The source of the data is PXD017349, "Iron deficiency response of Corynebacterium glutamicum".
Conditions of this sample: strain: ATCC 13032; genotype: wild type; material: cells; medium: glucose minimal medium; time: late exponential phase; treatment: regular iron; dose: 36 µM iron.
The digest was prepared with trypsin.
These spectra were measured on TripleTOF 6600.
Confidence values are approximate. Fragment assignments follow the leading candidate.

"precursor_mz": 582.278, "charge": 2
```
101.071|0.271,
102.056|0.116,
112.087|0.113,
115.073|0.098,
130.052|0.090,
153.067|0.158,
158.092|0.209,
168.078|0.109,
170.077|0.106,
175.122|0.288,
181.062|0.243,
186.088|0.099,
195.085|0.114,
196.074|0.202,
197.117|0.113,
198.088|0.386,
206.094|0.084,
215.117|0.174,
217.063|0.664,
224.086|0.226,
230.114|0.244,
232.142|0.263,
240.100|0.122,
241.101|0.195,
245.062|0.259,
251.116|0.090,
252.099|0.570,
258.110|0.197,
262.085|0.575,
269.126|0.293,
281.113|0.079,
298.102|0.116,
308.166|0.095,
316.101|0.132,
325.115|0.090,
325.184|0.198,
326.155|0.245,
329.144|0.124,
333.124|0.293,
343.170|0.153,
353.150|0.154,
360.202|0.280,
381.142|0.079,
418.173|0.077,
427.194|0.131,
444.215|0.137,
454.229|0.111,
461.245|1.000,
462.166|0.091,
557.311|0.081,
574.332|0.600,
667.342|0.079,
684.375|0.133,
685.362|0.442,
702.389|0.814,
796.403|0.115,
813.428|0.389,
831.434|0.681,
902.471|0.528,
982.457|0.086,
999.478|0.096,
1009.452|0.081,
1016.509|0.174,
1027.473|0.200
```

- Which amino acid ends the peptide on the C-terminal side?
  Arginine (R)

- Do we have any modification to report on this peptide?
  Yes, namely oxidation on M1.

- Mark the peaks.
  175.122 y1, 232.142 y2, 360.202 y3, 461.245 y4, 574.332 y5, 702.389 y6, 831.434 y7, 902.471 y8, 1016.509 y9, 262.085 b2, 333.124 b3, 462.166 b4, 158.092 y1-NH3, 215.117 y2-NH3, 343.170 y3-NH3, 444.215 y4-NH3, 557.311 y5-NH3, 684.375 y6-H2O, 685.362 y6-NH3, 813.428 y7-H2O, 999.478 y9-NH3, 198.088 b2-CH4SO, 245.062 b2-NH3, 269.126 b3-CH4SO, 316.101 b3-NH3, 186.088 internal NA, 230.114 internal TQ, 240.100 internal EQ-H2O, 258.110 internal EQ, 329.144 internal AEQ, 101.071 Imm-Q, 102.056 Imm-E, 112.087 Imm-R-NH3

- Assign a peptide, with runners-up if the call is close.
  M[Oxidation]NAEQITQGR
Certainty: 0.99

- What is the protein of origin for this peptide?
  Uncharacterized membrane protein (Cgl0832, Q8NS50), residues 1 to 10.

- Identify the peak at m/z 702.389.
  m/z 702.389 is y6: the last 6 residues (QITQGR), charge 1+.

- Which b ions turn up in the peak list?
  b2, b3 and b4.

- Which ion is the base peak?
  The signal at m/z 461.245 is annotated y4: the last 4 residues (TQGR), charge 1+.